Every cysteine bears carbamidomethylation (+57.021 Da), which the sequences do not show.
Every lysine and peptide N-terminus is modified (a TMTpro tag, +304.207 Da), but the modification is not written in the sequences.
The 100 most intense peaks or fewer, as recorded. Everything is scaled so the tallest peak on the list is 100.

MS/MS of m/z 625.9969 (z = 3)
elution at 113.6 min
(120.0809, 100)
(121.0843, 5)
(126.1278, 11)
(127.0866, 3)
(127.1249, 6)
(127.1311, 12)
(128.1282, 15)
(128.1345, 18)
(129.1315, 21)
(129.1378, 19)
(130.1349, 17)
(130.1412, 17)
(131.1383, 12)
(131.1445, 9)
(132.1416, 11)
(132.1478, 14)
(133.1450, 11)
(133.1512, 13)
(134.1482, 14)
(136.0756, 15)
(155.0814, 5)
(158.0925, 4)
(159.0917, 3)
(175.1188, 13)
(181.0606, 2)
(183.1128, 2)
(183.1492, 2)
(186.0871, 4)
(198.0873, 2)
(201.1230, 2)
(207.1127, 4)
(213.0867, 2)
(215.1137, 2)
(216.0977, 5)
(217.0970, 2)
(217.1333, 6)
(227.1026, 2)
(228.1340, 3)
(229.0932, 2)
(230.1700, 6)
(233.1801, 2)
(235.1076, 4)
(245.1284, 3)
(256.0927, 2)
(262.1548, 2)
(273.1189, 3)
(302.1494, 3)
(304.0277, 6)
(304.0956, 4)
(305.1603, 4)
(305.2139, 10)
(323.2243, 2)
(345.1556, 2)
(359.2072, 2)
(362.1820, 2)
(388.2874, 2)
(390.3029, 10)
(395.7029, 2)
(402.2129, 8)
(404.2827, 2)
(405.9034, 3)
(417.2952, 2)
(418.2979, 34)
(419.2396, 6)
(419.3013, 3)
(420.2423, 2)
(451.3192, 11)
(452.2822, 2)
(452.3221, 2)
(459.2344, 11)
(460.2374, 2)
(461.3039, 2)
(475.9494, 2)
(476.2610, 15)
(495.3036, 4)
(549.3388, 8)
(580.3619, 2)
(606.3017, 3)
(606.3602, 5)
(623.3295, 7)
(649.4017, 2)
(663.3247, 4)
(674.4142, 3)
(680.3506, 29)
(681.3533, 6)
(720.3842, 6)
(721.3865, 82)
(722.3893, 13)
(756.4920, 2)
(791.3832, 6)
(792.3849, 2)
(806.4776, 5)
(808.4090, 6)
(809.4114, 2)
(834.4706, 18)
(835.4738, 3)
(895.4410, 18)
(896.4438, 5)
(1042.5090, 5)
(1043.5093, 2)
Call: IMGDIFSQGFGPFR (very high, 99%)
Molecular formula: C81[13C]7H131N19[15N]2O22S
Monoisotopic mass: 1874.9674 Da
Error: +0.8 ppm
Explained intensity: 87%
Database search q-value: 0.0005
Species: Rattus norvegicus
Measured neutral mass: 1874.969 Da
Peptide ends: one end was not made by the enzyme
Residues the ladder does not order: P12-F13
Matched peaks:
m/z 120.0809: imm F
m/z 121.0843: imm F M+1
m/z 126.1278: tag reporter
m/z 127.0866: int. GP-CO
m/z 127.1249: tag reporter
m/z 127.1311: tag reporter
m/z 128.1282: tag reporter
m/z 128.1345: tag reporter
m/z 129.1315: tag reporter
m/z 129.1378: tag reporter
m/z 130.1349: tag reporter
m/z 130.1412: tag reporter
m/z 131.1383: tag reporter
m/z 131.1445: tag reporter
m/z 132.1416: tag reporter
m/z 132.1478: tag reporter
m/z 133.1450: tag reporter
m/z 133.1512: tag reporter
m/z 134.1482: tag reporter
m/z 155.0814: int. GP
m/z 158.0925: y(1)-NH3+
m/z 175.1188: y(1)+
m/z 186.0871: int. QG
m/z 198.0873: int. SQ-H2O
m/z 207.1127: int. FS-CO
m/z 216.0977: int. SQ
m/z 217.0970: int. FS-H2O
m/z 217.1333: int. PF-CO
m/z 235.1076: int. FS
m/z 245.1284: int. PF
m/z 273.1189: int. SQG
m/z 302.1494: int. FGP
m/z 304.0956: int. MGD
m/z 305.1603: y(2)-NH3+
m/z 305.2139: tag ion
m/z 390.3029: a(1)+
m/z 402.2129: y(3)-NH3+
m/z 418.2979: b(1)+
m/z 419.2396: y(3)+
m/z 419.3013: b(1)+ M+1
m/z 420.2423: y(3)+ M+1
m/z 459.2344: y(4)-NH3+
m/z 460.2374: y(4)-NH3+ M+1
m/z 476.2610: y(4)+
m/z 549.3388: b(2)+
m/z 606.3017: y(5)-NH3+
m/z 606.3602: b(3)+
m/z 623.3295: y(5)+
m/z 663.3247: y(6)-NH3+
m/z 680.3506: y(6)+
m/z 681.3533: y(6)+ M+1
m/z 721.3865: b(4)+
m/z 722.3893: b(4)+ M+1
m/z 791.3832: y(7)-NH3+
m/z 792.3849: y(7)-NH3+ M+1
m/z 806.4776: a(5)+
m/z 808.4090: y(7)+
m/z 809.4114: y(7)+ M+1
m/z 834.4706: b(5)+
m/z 835.4738: b(5)+ M+1
m/z 895.4410: y(8)+
m/z 896.4438: y(8)+ M+1
m/z 1042.5090: y(9)+
m/z 1043.5093: y(9)+ M+1

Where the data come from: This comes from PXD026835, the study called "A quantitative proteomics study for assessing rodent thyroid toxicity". Organism(s): Rattus norvegicus. Sample conditions: strain: Wistar (RjHan:WI), male; material: liver; fraction: 2. The proteins were cleaved with trypsin. Fragmentation: HCD; instrument: Q Exactive HF.